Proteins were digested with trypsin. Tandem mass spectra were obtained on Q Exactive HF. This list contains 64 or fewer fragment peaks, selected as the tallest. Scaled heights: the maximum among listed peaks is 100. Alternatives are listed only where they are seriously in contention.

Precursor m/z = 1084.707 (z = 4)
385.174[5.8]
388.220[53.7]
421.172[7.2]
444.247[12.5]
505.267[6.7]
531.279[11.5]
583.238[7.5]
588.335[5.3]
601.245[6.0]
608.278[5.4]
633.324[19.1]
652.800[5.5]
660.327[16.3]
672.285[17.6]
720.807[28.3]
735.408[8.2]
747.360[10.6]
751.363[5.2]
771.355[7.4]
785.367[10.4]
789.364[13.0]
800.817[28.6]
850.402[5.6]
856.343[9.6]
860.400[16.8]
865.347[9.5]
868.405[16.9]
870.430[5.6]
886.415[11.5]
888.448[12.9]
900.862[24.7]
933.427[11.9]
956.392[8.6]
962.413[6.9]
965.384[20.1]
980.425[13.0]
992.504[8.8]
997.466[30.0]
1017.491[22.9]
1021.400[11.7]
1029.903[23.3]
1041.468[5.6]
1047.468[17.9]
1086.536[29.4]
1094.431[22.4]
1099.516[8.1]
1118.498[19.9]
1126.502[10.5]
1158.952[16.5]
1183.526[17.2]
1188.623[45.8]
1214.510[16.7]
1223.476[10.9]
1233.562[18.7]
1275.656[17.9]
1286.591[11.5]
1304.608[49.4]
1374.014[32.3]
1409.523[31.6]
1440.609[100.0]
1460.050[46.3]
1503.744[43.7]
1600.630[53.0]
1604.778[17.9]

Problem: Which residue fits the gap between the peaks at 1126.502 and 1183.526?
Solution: It works out to 57.024, which fits glycine (G) (residue mass 57.021).

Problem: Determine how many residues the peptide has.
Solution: 39 residues.

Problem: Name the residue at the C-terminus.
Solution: Lysine, symbol K.

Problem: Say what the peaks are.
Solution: 444.247 -> y4, 531.279 -> y5 +S, 660.327 -> y6 +E, 789.364 -> y7 +E, 860.400 -> y8 +A, 997.466 -> y9 +H, 1126.502 -> y10 +E, 1183.526 -> y11 +G, 672.285 -> y12²⁺ +C(cam), 1440.609 -> y13 +P, 720.807 -> y13²⁺, 1600.630 -> y14 +C(cam), 800.817 -> y14²⁺, 865.347 -> y15²⁺ +E, 900.862 -> y16²⁺ +A, 965.384 -> y17²⁺ +E, 1029.903 -> y18²⁺ +E, 1094.431 -> y19²⁺ +E, 1158.952 -> y20²⁺ +E, 1223.476 -> y21²⁺ +E, 1374.014 -> y24²⁺ +ADD, 1409.523 -> y25²⁺ +A, 1460.050 -> y26²⁺ +T, 505.267 -> b4, 633.324 -> b5 +Q, 888.448 -> b8 +PSA, 1017.491 -> b9 +E, 1233.562 -> b11 +SE, 1304.608 -> b12 +A, 771.355 -> y7-H2O, 980.425 -> y9-NH3, 856.343 -> y15-H2O²⁺, 1021.400 -> y18-NH3²⁺, 870.430 -> b8-H2O, 1286.591 -> b12-H2O, 385.174 -> PSAE internal, 421.172 -> YEQ internal, 601.245 -> PSAESE internal

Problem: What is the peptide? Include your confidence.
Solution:
1) VLYEQPSAESEAITAADDEEEEEAEC(cam)PC(cam)GEHAEESPAEK, probability 0.99
Apparently also in the isolation window: ITYGETGGNSPVQEFTVPGSK/2 at m/z 1084.53, with 388.220 -> y4, 588.335 -> y6, 735.408 -> y7, 992.504 -> y9, 1188.623 -> y11, 1275.656 -> y12, 1503.744 -> y15